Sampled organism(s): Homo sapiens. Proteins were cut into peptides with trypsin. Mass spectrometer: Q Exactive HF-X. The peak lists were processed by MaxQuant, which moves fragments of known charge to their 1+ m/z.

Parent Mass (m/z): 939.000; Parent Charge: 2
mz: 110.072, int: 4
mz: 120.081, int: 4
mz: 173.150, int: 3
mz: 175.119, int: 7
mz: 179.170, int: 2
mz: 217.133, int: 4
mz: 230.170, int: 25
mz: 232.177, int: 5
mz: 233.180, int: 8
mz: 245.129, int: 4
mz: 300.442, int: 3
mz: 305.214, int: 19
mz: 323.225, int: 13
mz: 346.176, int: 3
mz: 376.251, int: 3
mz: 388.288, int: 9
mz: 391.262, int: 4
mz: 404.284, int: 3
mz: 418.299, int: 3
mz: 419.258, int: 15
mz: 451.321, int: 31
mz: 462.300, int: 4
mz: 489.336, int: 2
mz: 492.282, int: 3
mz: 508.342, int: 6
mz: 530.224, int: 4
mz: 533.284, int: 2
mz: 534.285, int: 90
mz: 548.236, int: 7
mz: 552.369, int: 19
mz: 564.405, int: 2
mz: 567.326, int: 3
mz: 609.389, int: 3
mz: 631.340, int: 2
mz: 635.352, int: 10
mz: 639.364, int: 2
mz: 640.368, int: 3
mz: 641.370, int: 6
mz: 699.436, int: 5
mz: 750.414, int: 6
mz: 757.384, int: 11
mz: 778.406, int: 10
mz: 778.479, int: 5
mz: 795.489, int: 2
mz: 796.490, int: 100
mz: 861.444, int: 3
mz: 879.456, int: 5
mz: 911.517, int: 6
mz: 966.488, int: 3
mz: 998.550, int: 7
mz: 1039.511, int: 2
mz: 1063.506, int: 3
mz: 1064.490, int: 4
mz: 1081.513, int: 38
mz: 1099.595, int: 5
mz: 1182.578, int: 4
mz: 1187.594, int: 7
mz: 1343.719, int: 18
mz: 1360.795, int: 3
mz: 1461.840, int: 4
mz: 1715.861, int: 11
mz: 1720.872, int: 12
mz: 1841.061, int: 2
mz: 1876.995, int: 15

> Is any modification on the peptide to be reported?
Yes. Present: a TMTpro tag on the N-terminus and a TMTpro tag on K11.

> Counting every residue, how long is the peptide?
Its length is 11 residues.

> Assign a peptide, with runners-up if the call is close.
[+304.2071]-NDPFTSDPFTK[+304.2071]
Confidence: 99%

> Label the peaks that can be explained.
ion	m/z
y4	796.490
b2	534.285
b7	1081.513
y1	451.321
y2	552.369
cleaved tag	305.214
y9	1343.719
prec	1876.995
b1	419.258
b4	778.406
y6	998.550
int(PFTSD)	548.236
y5	911.517
a4	750.414
y7	1099.595
y3	699.436
b5	879.456
y4-H2O	778.479
int(PF-CO)	217.133
int(PF)	245.129
a1	391.262
b7-NH3	1064.490
Imm-F	120.081
b5-H2O	861.444
int(PFT)	346.176
b6	966.488
b7-H2O	1063.506
b3	631.340

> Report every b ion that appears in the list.
b1, b2, b3, b4, b5, b6 and b7.